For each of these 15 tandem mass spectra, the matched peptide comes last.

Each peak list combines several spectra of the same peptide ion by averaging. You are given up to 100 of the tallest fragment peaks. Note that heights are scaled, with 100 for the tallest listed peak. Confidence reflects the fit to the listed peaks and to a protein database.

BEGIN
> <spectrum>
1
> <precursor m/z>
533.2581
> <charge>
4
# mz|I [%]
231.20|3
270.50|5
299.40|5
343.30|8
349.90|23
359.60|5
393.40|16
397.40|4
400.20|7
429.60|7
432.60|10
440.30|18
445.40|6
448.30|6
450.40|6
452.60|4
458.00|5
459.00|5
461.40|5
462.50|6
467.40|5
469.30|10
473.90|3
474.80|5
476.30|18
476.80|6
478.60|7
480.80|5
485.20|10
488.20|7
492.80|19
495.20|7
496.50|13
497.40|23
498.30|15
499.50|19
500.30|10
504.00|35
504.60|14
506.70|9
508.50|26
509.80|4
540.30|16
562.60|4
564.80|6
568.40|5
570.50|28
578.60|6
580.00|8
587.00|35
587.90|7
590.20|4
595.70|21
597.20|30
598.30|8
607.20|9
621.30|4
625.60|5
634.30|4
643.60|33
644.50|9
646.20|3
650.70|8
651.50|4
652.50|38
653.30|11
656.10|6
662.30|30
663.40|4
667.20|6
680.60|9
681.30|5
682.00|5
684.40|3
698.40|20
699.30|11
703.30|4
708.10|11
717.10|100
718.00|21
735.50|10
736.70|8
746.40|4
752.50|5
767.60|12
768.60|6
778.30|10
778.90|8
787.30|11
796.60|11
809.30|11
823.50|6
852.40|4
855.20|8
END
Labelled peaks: 393.40 [y3], 540.30 [y4], 597.20 [y5], 698.40 [y6], 349.90 [y6^2+], 752.50 [b6], 652.50 [b11^2+], 717.10 [b12^2+], 767.60 [b13^2+], 735.50 [b6-17], 587.00 [b10-18^2+], 643.60 [b11-18^2+], 708.10 [b12-18^2+], 598.30 [y5 isotope], 699.30 [y6 isotope]
Suggested sequence: KFQYGQHTVTLETGM(ox)M(ox)AR (prob. 99%)

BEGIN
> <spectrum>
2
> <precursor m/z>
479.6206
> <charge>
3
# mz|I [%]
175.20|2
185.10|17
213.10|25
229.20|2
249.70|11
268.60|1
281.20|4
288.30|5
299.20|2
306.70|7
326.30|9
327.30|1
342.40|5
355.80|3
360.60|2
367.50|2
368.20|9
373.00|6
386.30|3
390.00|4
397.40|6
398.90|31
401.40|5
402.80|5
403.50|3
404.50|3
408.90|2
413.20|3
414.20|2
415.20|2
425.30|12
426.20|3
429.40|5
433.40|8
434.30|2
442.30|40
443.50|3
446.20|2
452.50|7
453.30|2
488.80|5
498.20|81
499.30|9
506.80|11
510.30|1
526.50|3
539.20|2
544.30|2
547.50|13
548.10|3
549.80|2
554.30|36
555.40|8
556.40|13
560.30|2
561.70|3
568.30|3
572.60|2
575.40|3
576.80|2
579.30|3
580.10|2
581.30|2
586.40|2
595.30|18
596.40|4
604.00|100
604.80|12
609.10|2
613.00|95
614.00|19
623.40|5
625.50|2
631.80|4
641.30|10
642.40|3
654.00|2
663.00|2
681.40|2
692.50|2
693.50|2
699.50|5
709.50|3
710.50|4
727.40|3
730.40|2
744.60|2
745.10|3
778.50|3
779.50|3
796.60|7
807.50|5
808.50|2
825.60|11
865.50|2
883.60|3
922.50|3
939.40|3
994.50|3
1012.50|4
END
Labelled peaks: 175.20 [y1], 288.30 [y2], 401.40 [y3], 498.20 [y4], 249.70 [y4^2+], 699.50 [y6], 398.90 [y7^2+], 883.60 [y8], 442.30 [y8^2+], 1012.50 [y9], 506.80 [y9^2+], 556.40 [y10^2+], 613.00 [y11^2+], 213.10 [b2], 326.30 [b3], 425.30 [b4], 554.30 [b5], 641.30 [b6], 825.60 [b8], 939.40 [b9], 595.30 [y5-17], 547.50 [y10-18^2+], 604.00 [y11-18^2+], 185.10 [a2], 426.20 [b4 isotope], 499.30 [y4 isotope], 555.40 [b5 isotope], 596.40 [y5-17 isotope], 642.40 [b6 isotope]
Suggested sequence: LVLVESPSNPLLR (prob. 99%)

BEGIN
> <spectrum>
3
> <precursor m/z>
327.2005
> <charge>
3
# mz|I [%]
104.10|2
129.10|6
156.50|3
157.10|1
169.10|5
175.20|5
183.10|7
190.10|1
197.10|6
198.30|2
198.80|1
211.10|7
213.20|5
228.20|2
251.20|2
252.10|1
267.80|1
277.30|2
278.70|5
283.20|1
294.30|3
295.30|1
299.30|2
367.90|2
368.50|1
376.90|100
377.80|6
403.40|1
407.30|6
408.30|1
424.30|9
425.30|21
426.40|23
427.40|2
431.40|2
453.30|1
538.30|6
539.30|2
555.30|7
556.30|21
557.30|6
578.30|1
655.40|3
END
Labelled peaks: 175.20 [y1], 425.30 [y3], 556.30 [y4], 655.40 [y5], 376.90 [y6^2+], 426.40 [y7^2+], 424.30 [b4], 555.30 [b5], 211.10 [b2-17], 557.30 [y4 isotope]
Suggested sequence: KVPVMIHR (prob. 99%)

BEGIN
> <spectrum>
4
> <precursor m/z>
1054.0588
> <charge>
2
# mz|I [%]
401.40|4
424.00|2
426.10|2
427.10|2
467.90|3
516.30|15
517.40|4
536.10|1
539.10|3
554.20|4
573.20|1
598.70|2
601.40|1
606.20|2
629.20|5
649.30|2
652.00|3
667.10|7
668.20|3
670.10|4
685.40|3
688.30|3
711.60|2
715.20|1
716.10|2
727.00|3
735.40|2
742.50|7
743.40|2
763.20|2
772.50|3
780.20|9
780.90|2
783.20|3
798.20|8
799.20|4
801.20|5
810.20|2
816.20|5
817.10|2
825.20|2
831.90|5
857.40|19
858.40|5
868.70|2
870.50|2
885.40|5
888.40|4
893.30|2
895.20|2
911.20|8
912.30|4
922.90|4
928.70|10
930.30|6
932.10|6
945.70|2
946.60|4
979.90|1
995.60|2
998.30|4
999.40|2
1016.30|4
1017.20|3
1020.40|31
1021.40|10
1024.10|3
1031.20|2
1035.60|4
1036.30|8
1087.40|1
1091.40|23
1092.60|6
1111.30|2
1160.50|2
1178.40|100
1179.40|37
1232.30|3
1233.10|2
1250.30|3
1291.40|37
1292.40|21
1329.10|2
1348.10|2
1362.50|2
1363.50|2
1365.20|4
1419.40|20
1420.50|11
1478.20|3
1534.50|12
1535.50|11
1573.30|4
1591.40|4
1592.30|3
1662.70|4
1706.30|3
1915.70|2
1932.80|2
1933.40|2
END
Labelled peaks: 516.30 [y4], 629.20 [y5], 857.40 [y7], 1020.40 [y8], 1091.40 [y9], 1178.40 [y10], 1291.40 [y11], 1362.50 [y12], 1419.40 [y13], 1534.50 [y14], 1662.70 [y15], 831.90 [y15^2+], 888.40 [y16^2+], 688.30 [b6], 816.20 [b8], 1016.30 [b10], 1087.40 [b11], 1250.30 [b12], 1932.80 [b18], 1160.50 [y10-18], 670.10 [b6-18], 798.20 [b8-18], 911.20 [b9-18], 998.30 [b10-18], 1232.30 [b12-18], 517.40 [y4 isotope], 817.10 [b8 isotope], 858.40 [y7 isotope], 1017.20 [b10 isotope], 1021.40 [y8 isotope], 1092.60 [y9 isotope], 1179.40 [y10 isotope], 1292.40 [y11 isotope], 1363.50 [y12 isotope], 1420.50 [y13 isotope], 1535.50 [y14 isotope]
Suggested sequence: LMSLQDGAISAYDLLDLLR (prob. 99%)

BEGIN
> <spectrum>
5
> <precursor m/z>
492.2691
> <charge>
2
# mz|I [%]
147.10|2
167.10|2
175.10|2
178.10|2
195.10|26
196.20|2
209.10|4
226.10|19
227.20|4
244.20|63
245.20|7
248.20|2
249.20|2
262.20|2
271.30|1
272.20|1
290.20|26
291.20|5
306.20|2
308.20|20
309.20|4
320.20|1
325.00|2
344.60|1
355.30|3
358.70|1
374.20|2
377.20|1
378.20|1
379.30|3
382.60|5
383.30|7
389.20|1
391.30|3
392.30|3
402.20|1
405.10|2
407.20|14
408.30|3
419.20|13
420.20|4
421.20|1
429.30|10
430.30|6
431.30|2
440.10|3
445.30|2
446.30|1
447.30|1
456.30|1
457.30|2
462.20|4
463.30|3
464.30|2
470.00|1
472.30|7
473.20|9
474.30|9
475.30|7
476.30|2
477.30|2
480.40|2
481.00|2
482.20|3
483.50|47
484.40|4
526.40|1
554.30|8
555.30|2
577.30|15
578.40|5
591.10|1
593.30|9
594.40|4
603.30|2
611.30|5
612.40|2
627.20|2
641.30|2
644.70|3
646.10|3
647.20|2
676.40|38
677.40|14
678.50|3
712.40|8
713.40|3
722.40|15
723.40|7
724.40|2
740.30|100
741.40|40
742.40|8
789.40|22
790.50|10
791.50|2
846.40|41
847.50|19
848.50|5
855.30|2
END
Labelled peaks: 244.20 [y2], 577.30 [y5], 676.40 [y6], 789.40 [y7], 846.40 [y8], 195.10 [b2], 308.20 [b3], 407.20 [b4], 554.30 [b5], 611.30 [b6], 740.30 [b7], 419.20 [b8^2+], 226.10 [y2-18], 290.20 [b3-18], 593.30 [b6-18], 722.40 [b7-18], 712.40 [a7], 483.50 [precursor-18^2+], 408.30 [b4 isotope], 555.30 [b5 isotope], 578.40 [y5 isotope], 594.40 [b6-18 isotope], 612.40 [b6 isotope], 677.40 [y6 isotope], 723.40 [b7-18 isotope], 741.40 [b7 isotope], 790.50 [y7 isotope], 847.50 [y8 isotope]
Suggested sequence: HGIVFGEPK (prob. 99%)

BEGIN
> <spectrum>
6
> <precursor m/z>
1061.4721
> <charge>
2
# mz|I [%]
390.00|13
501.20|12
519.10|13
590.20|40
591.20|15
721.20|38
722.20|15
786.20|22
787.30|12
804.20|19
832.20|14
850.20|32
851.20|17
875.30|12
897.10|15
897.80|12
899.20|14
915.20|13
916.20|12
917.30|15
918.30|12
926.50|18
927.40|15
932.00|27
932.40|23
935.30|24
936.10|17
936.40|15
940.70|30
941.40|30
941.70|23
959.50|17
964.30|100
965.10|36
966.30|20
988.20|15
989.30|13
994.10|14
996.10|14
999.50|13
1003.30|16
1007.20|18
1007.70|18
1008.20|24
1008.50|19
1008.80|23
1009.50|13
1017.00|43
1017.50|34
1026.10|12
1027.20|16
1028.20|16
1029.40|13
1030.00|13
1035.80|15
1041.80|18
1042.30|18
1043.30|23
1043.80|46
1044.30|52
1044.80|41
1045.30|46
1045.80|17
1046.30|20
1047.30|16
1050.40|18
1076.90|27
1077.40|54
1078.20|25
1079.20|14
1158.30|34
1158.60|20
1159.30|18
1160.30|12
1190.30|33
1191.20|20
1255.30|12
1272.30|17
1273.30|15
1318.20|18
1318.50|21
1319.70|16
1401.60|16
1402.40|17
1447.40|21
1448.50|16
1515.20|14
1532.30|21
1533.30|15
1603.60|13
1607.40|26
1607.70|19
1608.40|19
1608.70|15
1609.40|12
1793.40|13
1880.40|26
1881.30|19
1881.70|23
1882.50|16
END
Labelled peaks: 390.00 [y3], 519.10 [y4], 590.20 [y5], 721.20 [y6], 850.20 [y7], 964.30 [y8], 1077.40 [y9], 1190.30 [y10], 1318.50 [y11], 1447.40 [y12], 1607.40 [y13], 804.20 [b6], 932.40 [b7], 1158.30 [b9], 1272.30 [b10], 1401.60 [b11], 1603.60 [b13], 1017.00 [b16^2+], 832.20 [y7-18], 786.20 [b6-18], 915.20 [b7-17], 591.20 [y5 isotope], 722.20 [y6 isotope], 851.20 [y7 isotope], 1191.20 [y10 isotope], 1273.30 [b10 isotope], 1319.70 [y11 isotope], 1402.40 [b11 isotope], 1448.50 [y12 isotope]
Suggested sequence: IQSWC(cam)EQILNEMAEHYA (prob. 99%)

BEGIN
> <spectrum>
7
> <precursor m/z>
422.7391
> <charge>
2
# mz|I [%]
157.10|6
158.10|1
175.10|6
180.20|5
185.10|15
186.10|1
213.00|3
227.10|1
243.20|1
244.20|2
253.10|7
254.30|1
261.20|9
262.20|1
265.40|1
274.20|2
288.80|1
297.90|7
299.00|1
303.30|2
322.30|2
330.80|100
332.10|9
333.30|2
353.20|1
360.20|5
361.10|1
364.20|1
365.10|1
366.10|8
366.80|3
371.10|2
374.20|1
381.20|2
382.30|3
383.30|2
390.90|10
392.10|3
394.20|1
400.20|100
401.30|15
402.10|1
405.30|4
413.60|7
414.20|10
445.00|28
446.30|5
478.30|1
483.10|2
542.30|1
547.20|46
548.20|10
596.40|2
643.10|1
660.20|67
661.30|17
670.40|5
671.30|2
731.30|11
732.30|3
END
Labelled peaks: 175.10 [y1], 400.20 [y3], 547.20 [y4], 660.20 [y5], 330.80 [y5^2+], 731.30 [y6], 366.10 [y6^2+], 185.10 [b2], 670.40 [b6], 413.60 [precursor-18^2+], 401.30 [y3 isotope], 548.20 [y4 isotope], 661.30 [y5 isotope], 671.30 [b6 isotope], 732.30 [y6 isotope]
Suggested sequence: LALM(ox)PQR (prob. 99%)

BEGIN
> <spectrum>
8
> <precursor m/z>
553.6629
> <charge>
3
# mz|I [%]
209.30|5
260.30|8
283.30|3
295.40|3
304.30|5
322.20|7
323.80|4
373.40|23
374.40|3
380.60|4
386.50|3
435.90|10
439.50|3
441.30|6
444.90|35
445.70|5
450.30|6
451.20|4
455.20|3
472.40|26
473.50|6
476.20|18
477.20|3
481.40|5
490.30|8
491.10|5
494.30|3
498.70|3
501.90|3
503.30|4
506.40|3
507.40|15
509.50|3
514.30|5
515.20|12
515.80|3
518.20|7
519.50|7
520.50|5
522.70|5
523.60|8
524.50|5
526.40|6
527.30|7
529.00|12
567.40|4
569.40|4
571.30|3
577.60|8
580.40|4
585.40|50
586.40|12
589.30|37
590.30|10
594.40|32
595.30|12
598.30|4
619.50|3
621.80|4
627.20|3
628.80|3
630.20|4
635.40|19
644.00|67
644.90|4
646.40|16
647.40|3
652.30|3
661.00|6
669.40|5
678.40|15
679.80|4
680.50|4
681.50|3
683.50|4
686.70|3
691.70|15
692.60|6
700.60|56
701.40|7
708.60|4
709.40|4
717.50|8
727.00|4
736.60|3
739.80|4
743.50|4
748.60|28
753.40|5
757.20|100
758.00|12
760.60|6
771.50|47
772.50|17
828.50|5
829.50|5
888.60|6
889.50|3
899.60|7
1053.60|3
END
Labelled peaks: 373.40 [y3], 472.40 [y4], 585.40 [y5], 771.50 [y6], 899.60 [y7], 450.30 [y7^2+], 507.40 [y8^2+], 669.40 [y12^2+], 322.20 [b3], 476.20 [b5], 589.30 [b6], 646.40 [b7], 444.90 [b9^2+], 594.40 [b11^2+], 644.00 [b12^2+], 700.60 [b13^2+], 757.20 [b14^2+], 571.30 [b6-18], 435.90 [b9-18^2+], 529.00 [b10-18^2+], 374.40 [y3 isotope], 473.50 [y4 isotope], 477.20 [b5 isotope], 586.40 [y5 isotope], 590.30 [b6 isotope], 647.40 [b7 isotope], 772.50 [y6 isotope]
Suggested sequence: HALPGLGNQWLVLLK (prob. 99%)

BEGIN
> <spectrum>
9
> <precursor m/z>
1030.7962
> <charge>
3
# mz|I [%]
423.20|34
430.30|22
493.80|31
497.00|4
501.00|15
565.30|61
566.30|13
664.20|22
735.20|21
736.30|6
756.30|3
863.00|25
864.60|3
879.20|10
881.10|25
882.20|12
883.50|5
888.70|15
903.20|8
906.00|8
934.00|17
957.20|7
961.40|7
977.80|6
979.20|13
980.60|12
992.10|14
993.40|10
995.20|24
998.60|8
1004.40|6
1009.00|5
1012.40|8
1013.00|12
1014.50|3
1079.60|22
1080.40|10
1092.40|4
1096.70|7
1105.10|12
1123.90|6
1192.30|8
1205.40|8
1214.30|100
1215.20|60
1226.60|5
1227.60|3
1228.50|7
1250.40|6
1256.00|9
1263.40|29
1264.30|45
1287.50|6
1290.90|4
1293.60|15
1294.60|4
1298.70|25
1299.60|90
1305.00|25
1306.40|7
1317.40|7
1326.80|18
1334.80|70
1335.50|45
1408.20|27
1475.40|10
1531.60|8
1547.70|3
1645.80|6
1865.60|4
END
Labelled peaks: 423.20 [y3], 493.80 [y4], 565.30 [y5], 664.20 [y6], 735.20 [y7], 992.10 [y9], 1079.60 [y10], 1226.60 [y11], 1335.50 [y25^2+], 881.10 [b8], 995.20 [b9], 1092.40 [b10], 1214.30 [b23^2+], 1263.40 [b24^2+], 1298.70 [b25^2+], 1334.80 [b26^2+], 1408.20 [b27^2+], 1287.50 [b12-17], 863.00 [y8 or b8-18], 888.70 [b17-18^2+ or b17-17^2+], 566.30 [y5 isotope], 736.30 [y7 isotope], 882.20 [b8 isotope], 1080.40 [y10 isotope], 1227.60 [y11 isotope]
Suggested sequence: MGTMDPTFNPVITDDSAAFSEQAVAAM(ox)EK (prob. 99%)

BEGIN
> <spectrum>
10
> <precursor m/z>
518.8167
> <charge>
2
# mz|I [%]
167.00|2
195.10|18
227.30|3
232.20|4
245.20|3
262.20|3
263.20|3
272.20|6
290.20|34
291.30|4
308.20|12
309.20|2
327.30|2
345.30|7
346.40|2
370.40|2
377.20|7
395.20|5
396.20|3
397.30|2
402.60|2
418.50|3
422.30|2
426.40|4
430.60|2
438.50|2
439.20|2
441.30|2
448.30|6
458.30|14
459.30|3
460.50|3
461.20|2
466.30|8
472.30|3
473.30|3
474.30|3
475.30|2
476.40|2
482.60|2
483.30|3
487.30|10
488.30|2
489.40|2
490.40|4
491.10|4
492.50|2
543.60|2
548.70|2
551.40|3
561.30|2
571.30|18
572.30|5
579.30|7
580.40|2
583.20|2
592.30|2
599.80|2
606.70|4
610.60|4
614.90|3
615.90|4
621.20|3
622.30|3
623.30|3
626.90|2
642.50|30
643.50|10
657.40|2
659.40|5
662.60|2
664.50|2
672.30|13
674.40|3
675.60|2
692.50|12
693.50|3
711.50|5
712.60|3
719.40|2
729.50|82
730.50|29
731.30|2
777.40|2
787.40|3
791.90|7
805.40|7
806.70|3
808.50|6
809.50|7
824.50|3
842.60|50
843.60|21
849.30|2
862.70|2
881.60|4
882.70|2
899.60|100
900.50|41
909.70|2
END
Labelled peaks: 232.20 [y2], 345.30 [y3], 458.30 [y4], 571.30 [y5], 642.50 [y6], 729.50 [y7], 842.60 [y8], 899.60 [y9], 195.10 [b2], 308.20 [b3], 395.20 [b4], 466.30 [b5], 579.30 [b6], 692.50 [b7], 711.50 [y7-18], 881.60 [y9-18], 377.20 [b4-18], 448.30 [b5-18], 561.30 [b6-18], 674.40 [b7-18], 290.20 [b3-18 or b6^2+], 459.30 [y4 isotope], 572.30 [y5 isotope], 580.40 [b6 isotope], 643.50 [y6 isotope], 693.50 [b7 isotope], 730.50 [y7 isotope], 843.60 [y8 isotope], 882.70 [y9-18 isotope], 900.50 [y9 isotope]
Suggested sequence: HGLSALLIGR (prob. 99%)

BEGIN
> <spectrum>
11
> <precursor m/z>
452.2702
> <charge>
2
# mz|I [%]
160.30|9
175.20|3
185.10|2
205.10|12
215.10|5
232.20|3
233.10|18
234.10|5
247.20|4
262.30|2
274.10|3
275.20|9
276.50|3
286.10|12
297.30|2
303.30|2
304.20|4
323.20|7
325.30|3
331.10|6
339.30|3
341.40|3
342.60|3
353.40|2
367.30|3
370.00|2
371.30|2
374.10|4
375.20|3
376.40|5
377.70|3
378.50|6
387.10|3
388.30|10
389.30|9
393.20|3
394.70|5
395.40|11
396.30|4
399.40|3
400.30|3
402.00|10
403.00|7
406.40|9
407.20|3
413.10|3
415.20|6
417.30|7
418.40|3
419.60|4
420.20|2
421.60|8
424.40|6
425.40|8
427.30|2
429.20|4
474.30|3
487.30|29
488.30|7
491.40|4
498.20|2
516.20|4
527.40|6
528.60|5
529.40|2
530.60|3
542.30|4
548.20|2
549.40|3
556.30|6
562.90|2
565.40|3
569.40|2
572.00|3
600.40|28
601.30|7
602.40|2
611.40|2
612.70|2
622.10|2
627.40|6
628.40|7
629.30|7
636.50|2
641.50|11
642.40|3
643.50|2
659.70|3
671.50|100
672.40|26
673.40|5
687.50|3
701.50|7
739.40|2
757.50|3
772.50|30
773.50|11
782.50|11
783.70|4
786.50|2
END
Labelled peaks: 275.20 [y3], 388.30 [y4], 487.30 [y5], 600.40 [y6], 671.50 [y7], 772.50 [y8], 233.10 [b2], 304.20 [b3], 417.30 [b4], 516.20 [b5], 629.30 [b6], 757.50 [b8], 215.10 [b2-18], 286.10 [b3-18], 611.40 [b6-18], 739.40 [b8-18], 205.10 [a2], 601.30 [y6 isotope], 672.40 [y7 isotope], 773.50 [y8 isotope]
Suggested sequence: MTAIVLGAK (prob. 99%)

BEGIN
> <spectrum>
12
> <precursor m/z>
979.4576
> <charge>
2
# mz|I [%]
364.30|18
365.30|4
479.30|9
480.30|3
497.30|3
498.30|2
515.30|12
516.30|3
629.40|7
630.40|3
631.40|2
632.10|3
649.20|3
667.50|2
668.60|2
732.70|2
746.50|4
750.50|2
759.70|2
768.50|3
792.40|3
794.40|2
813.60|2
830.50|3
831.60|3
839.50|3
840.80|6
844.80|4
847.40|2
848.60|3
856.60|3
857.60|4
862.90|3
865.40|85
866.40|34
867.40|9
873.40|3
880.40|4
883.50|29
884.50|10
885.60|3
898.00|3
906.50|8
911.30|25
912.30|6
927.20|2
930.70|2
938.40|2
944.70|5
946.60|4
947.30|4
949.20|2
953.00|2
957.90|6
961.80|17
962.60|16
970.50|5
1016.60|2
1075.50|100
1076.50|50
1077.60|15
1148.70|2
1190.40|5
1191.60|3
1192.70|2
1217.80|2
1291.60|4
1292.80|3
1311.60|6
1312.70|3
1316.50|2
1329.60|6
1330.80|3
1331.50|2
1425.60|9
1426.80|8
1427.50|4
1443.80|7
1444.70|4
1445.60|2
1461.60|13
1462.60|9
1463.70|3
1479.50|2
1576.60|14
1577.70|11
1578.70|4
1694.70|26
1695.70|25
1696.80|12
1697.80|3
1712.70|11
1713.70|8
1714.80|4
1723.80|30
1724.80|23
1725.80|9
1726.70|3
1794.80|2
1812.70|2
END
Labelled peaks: 515.30 [y5], 629.40 [y6], 792.40 [y7], 1075.50 [y9], 1291.60 [y11], 1461.60 [y13], 1576.60 [y14], 1723.80 [y15], 911.30 [y16^2+], 883.50 [b8], 1329.60 [b11], 1712.70 [b15], 906.50 [b16^2+], 364.30 [b3-18], 479.30 [b4-18], 649.20 [b6-18], 865.40 [b8-18], 1311.60 [b11-18], 1425.60 [b12-18], 1694.70 [b15-18], 1794.80 [b16-17], 970.50 [precursor-18^2+], 365.30 [b3-18 isotope], 480.30 [b4-18 isotope], 516.30 [y5 isotope], 630.40 [y6 isotope], 866.40 [b8-18 isotope], 884.50 [b8 isotope], 1076.50 [y9 isotope], 1312.70 [b11-18 isotope], 1462.60 [y13 isotope], 1577.70 [y14 isotope], 1713.70 [b15 isotope], 1724.80 [y15 isotope]
Suggested sequence: HPFDGITDPWYNPGDVK (prob. 99%)

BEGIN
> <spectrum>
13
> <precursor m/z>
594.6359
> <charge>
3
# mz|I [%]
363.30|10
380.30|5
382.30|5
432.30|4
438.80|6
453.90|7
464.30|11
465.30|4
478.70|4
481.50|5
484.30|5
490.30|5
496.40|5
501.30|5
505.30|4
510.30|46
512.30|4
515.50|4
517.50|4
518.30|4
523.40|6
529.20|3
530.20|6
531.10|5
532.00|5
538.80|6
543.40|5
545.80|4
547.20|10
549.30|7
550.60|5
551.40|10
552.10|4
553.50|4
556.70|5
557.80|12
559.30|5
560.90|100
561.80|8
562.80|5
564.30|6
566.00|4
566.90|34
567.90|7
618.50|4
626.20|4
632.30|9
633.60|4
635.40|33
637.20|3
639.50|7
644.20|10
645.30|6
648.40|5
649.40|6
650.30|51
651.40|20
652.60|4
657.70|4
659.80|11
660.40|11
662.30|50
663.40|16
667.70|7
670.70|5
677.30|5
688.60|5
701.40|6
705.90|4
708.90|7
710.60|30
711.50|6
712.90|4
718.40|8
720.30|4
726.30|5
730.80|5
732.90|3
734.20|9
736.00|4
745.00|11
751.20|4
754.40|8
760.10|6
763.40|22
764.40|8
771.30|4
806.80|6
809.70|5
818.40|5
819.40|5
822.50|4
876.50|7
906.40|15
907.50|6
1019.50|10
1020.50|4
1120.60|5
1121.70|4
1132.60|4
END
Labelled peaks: 363.30 [y3], 464.30 [y4], 650.30 [y5], 763.40 [y6], 876.50 [y7], 1120.60 [y9], 560.90 [y9^2+], 549.30 [b4], 662.30 [b5], 906.40 [b7], 1019.50 [b8], 510.30 [b8^2+], 1132.60 [b9], 566.90 [b9^2+], 659.80 [b10^2+], 710.60 [b11^2+], 632.30 [y5-18], 644.20 [b5-18], 557.80 [b9-18^2+], 745.00 [b12-18^2+], 465.30 [y4 isotope], 645.30 [b5-18 isotope], 651.40 [y5 isotope], 663.40 [b5 isotope], 764.40 [y6 isotope], 907.50 [b7 isotope], 1020.50 [b8 isotope], 1121.70 [y9 isotope]
Suggested sequence: HM(ox)YTIPFLLWTSEK (prob. 99%)

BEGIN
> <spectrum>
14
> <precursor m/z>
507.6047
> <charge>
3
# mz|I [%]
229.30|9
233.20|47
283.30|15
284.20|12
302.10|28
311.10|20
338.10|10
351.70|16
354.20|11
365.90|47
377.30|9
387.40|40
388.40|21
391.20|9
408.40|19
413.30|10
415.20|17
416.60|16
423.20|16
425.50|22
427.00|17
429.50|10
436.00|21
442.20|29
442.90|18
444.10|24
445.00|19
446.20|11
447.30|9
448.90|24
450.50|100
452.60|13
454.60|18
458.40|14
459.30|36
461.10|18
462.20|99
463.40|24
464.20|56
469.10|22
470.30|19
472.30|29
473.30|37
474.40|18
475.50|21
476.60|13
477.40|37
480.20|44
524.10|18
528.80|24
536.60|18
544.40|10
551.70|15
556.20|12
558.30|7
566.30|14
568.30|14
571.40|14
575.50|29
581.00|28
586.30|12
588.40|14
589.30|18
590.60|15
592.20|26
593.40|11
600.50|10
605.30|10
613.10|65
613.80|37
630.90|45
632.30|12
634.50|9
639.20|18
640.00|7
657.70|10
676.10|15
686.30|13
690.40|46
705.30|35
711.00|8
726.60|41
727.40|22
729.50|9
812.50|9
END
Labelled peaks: 575.50 [y5], 690.40 [y6], 480.20 [y9^2+], 630.90 [y11^2+], 365.90 [b6^2+], 581.00 [b10^2+], 558.30 [y5-17], 233.20 [a2]
Suggested sequence: IFWDPATDTLTIK (prob. 90%)

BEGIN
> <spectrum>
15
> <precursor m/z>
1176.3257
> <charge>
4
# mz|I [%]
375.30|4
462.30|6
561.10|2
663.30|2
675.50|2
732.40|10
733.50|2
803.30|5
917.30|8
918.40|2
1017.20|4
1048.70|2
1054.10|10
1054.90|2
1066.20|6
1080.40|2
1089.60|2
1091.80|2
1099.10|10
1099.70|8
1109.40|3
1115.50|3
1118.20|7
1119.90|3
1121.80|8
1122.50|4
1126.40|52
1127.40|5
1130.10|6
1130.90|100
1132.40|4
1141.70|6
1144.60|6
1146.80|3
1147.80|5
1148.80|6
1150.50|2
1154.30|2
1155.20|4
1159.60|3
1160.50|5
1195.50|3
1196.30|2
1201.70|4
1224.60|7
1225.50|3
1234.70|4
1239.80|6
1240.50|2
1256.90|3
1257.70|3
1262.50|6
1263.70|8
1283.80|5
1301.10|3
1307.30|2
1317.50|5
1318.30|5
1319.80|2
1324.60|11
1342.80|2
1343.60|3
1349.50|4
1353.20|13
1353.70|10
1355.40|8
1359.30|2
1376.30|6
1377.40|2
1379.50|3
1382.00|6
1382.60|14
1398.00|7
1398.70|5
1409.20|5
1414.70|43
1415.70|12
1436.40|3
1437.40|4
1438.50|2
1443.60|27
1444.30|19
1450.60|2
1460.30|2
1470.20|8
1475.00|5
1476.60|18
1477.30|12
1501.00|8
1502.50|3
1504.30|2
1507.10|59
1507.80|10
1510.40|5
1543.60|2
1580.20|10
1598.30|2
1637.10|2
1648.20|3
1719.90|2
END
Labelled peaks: 375.30 [y3], 462.30 [y4], 732.40 [y7], 803.30 [y8], 917.30 [y9], 1080.40 [y10], 1224.60 [y12], 1580.20 [y30^2+], 1054.10 [y30^3+], 1355.40 [y39^3+], 1507.10 [y44^3+], 1324.60 [b39^3+], 1414.70 [b42^3+], 1443.60 [b43^3+], 1476.60 [b44^3+], 733.50 [y7 isotope], 918.40 [y9 isotope], 1225.50 [y12 isotope]
Suggested sequence: IAPDDGALTFAAESALPGSPTHISTDHQGQFVFVGSYNAGNVSVTR (prob. 98%)

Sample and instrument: Organism of origin: Escherichia coli. The technique used to fragment the peptides was CID. The fragment scans are low resolution (about ±0.5 m/z).